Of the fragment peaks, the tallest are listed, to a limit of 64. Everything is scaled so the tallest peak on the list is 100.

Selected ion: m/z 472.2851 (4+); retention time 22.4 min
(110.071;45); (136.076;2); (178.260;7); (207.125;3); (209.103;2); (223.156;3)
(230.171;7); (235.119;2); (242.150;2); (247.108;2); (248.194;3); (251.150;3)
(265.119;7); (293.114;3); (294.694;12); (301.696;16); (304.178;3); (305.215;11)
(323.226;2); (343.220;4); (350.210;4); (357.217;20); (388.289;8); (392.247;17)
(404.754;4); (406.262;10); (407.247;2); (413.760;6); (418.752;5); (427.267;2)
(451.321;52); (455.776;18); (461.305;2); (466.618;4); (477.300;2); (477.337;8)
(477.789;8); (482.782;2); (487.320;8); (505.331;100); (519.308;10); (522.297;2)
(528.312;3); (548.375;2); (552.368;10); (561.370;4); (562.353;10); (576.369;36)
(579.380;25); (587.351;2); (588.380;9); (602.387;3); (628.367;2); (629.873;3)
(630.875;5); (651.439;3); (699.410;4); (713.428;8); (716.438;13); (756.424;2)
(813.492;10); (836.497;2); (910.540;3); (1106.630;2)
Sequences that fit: no reliable match

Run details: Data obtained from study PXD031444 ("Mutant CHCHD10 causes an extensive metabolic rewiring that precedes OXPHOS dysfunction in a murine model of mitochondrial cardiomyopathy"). Sampled organism(s): Mus musculus. Sample conditions: material: heart. Digestion protease: trypsin. Fragmentation by HCD; spectra measured on Orbitrap Fusion Lumos.